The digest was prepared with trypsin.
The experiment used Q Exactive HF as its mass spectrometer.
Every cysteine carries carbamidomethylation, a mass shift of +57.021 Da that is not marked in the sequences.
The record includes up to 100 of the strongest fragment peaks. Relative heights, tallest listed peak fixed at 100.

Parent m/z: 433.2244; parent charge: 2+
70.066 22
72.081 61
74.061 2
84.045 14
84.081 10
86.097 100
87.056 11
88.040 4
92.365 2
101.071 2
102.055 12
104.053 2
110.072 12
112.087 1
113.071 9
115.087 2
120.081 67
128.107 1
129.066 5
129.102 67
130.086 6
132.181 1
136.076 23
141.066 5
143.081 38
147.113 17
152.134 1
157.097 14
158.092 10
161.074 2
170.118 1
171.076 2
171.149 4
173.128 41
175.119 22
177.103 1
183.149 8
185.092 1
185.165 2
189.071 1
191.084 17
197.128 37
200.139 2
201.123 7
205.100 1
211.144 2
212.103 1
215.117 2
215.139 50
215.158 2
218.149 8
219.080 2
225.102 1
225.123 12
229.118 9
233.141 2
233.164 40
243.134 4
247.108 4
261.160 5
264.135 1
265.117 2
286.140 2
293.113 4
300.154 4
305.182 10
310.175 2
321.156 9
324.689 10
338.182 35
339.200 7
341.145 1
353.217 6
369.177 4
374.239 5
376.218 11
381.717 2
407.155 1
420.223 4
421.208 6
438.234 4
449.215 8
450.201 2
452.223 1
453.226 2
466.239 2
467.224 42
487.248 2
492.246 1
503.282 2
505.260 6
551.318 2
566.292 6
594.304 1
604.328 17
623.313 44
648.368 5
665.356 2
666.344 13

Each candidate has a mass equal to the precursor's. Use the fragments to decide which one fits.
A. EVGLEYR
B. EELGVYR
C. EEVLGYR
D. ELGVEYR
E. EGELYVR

D
Totals of matched b and y ions: 5 for A, 2 for B, 2 for C, 7 for D and 1 for E.

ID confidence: 95%
Interpreted peaks: 72.081 (immonium V), 84.045 (immonium E-H2O), 86.097 (immonium L/I), 102.055 (a1+), 112.087 (immonium R-NH3), 129.102 (internal GV-CO), 136.076 (immonium Y), 157.097 (internal GV), 158.092 (y1-NH3+), 175.119 (y1+), 201.123 (internal VE-CO), 215.139 (a2+), 225.123 (b2-H2O+), 229.118 (internal VE), 243.134 (b2+), 265.117 (internal EY-CO), 286.140 (internal GVE), 293.113 (internal EY), 300.154 (b3+), 321.156 (y2-NH3+), 338.182 (y2+), 449.215 (y3-H2O+), 450.201 (y3-NH3+), 467.224 (y3+), 566.292 (y4+), 623.313 (y5+)
Likely also present: FIVEASAK [z=2] - 147.113 (y1+), 218.149 (y2+), 261.160 (b2+), 305.182 (y3+), 376.218 (y4+), 505.260 (y5+), 604.328 (y6+)